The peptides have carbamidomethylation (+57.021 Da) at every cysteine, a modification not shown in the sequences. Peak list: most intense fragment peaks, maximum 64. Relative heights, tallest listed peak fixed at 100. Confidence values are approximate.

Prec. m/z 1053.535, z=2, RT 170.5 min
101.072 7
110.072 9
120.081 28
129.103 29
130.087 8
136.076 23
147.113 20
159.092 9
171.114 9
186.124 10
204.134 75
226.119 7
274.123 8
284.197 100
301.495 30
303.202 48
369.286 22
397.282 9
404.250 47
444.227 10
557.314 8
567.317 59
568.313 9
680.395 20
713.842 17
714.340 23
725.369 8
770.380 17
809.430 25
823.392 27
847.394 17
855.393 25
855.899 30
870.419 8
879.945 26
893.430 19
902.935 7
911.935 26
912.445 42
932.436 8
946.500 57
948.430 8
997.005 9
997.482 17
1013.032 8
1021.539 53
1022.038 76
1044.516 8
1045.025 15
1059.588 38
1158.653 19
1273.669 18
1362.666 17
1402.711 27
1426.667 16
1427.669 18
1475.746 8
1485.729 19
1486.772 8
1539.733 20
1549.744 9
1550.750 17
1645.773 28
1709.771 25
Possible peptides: {"LGIICM[Oxidation]EDVIHEIYTVGK": "99%"}
Chemical formula: C93H152N22O29S2; Cleavages seen: 17 of 17; Organism: Gallus gallus; Measured neutral mass: 2105.055 Da
Matched peaks: imm(H) = 110.072, y1-H2O = 129.103, y1-NH3 = 130.087, imm(Y) = 136.076, y1 = 147.113, b2 = 171.114, y2-H2O = 186.124, y2 = 204.134, int(IC) = 274.123, b3 = 284.197, y3 = 303.202, a4 = 369.286, b4 = 397.282, y4 = 404.250, int(GIIC) = 444.227, b5 = 557.314, y5 = 567.317, y6 = 680.395, b12(2+) = 713.842, b12(2+)+i = 714.340, b13(2+) = 770.380, y7 = 809.430, y14-CH4SO(2+) = 823.392, y14(2+) = 855.393, y14(2+)+i = 855.899, y15-CH4SO(2+) = 879.945, b15-H2O(2+) = 893.430, y15-H2O(2+) = 902.935, y15(2+) = 911.935, y15(2+)+i = 912.445, y8 = 946.500, b8 = 948.430, y17(2+) = 997.005, prec-CH4SO(2+) = 1021.539, prec-CH4SO(2+)+i = 1022.038, prec-H2O(2+) = 1044.516, prec-NH3(2+) = 1045.025, y9 = 1059.588, y10 = 1158.653, y11 = 1273.669, b12-CH4SO = 1362.666, y12 = 1402.711, b12 = 1426.667, b12+i = 1427.669, b13 = 1539.733, y13 = 1549.744, y14 = 1709.771

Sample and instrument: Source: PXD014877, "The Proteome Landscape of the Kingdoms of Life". The sample: organism: Gallus gallus; fraction: high-pH fraction 7. The digestion used trypsin. Acquisition details: instrument Q Exactive, fragmentation HCD.